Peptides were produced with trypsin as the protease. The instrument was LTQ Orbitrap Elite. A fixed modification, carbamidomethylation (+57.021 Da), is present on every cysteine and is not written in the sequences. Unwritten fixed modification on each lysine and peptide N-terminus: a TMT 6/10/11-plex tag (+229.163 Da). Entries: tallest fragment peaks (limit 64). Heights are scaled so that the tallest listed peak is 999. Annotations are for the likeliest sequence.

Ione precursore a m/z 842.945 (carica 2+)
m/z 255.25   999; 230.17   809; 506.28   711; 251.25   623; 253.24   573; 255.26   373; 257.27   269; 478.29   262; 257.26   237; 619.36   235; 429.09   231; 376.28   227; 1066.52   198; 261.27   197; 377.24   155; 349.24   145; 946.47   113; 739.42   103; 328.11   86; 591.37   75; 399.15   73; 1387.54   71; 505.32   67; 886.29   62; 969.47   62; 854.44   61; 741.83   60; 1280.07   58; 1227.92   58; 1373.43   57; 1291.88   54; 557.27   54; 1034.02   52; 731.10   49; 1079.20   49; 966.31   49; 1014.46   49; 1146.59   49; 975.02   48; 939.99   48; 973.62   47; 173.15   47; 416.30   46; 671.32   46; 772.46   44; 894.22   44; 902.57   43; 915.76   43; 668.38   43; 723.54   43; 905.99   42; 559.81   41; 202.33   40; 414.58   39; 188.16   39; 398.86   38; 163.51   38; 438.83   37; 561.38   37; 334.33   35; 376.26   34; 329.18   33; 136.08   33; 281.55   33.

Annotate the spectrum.
- 136.08: imm Y
- 230.17: tag ion
- 328.11: int PDD
- 349.24: a1
- 376.28: y1
- 377.24: b1
- 399.15: int PDDA
- 478.29: a2
- 505.32: y2
- 506.28: b2
- 591.37: a3
- 619.36: b3
- 668.38: y3
- 739.42: y4
- 854.44: y5
- 946.47: b6
- 969.47: y6
- 1066.52: y7

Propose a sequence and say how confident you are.
1) FELPDDAYEK (99%)

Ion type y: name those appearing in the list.
y1, y2, y3, y4, y5, y6 and y7.